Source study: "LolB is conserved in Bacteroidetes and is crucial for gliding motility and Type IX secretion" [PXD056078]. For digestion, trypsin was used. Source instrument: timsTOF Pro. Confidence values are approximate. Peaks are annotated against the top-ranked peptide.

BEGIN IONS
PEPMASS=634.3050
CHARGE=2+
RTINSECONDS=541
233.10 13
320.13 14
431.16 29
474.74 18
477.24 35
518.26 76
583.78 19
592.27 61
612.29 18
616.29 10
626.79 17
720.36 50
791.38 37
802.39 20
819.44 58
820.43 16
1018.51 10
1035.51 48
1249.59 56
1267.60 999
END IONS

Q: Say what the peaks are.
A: 1267.60 p, 518.26 y(9)²⁺, 592.27 y(5), 819.44 y(7), 720.36 y(6), 1035.51 y(9), 791.38 b(7), 477.24 y(4), 431.16 b(4)-H2O, 802.39 y(7)-NH3, 583.78 y(10)²⁺, 474.74 y(8)²⁺, 320.13 b(3), 233.10 b(2)

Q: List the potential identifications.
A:
1. TMSEVKDTSNR (0.99)

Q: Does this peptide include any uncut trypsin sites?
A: After K6; 1 in total.

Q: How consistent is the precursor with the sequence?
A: That is an error of +6.3 ppm, since the calculated m/z is 634.3010.